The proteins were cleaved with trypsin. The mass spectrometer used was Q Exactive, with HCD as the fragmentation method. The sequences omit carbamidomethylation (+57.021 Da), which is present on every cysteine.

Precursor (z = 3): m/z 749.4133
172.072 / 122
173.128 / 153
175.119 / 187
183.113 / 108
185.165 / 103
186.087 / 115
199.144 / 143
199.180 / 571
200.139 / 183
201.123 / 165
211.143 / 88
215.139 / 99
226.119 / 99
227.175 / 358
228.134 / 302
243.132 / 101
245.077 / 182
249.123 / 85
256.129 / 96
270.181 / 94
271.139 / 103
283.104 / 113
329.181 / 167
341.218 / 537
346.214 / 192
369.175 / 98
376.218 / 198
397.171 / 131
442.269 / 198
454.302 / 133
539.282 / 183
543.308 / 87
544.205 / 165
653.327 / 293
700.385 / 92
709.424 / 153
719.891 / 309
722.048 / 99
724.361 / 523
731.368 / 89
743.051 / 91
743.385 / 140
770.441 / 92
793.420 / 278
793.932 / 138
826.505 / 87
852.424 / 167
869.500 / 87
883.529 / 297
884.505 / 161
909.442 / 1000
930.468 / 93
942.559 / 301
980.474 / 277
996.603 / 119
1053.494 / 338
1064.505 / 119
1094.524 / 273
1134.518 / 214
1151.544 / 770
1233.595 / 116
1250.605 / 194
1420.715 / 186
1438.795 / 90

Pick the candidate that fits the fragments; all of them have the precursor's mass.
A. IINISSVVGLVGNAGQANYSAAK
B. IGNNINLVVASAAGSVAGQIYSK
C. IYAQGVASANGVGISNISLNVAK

Candidate A, IINISSVVGLVGNAGQANYSAAK.

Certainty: almost certain, 99%
Interpreted peaks: 172.072 is internal GN, 186.087 is internal NA, 199.144 is internal VV, 199.180 is a2, 200.139 is y2-H2O, 201.123 is y2-NH3, 227.175 is b2, 228.134 is internal IN, 270.181 is internal VGL, 271.139 is internal VGN, 341.218 is b3, 376.218 is y4, 454.302 is b4, 539.282 is y5, 653.327 is y6, 709.424 is b7-H2O, 724.361 is y7, 826.505 is b8, 852.424 is y8, 883.529 is b9, 909.442 is y9, 980.474 is y10, 996.603 is b10, 1094.524 is y11, 1134.518 is y12-NH3, 1151.544 is y12, 1233.595 is y13-NH3, 1250.605 is y13, 1420.715 is y15